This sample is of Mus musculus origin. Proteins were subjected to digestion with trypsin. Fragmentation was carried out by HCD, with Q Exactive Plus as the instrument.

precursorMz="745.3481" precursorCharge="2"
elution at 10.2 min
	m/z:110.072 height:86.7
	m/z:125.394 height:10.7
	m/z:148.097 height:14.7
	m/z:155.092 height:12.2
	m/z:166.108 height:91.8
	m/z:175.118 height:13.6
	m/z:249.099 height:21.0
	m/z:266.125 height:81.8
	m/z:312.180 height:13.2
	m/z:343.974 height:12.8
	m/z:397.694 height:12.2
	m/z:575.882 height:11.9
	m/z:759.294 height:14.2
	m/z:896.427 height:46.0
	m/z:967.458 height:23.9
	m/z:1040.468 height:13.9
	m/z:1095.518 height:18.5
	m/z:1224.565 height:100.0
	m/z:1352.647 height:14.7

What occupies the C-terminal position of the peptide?
Arginine, written R.

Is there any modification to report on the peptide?
No, none to report.

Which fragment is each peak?
* 175.118 = y1 +R
* 312.180 = y2 +H
* 896.427 = y8
* 967.458 = y9 +A
* 1095.518 = y10 +Q
* 1224.565 = y11 +E
* 1352.647 = y12 +Q
* 266.125 = b2 +HQ
* 249.099 = b2-NH3
* 110.072 = imm(H)

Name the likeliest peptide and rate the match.
HQEQAATSSTHHR
Estimated confidence: almost certain

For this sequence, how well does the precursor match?
Against the calculated m/z of 745.3482, the error is -0.1 ppm.

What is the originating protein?
Centrosomal protein of 170 kDa (Cep170, Q6A065), residues 416 to 428.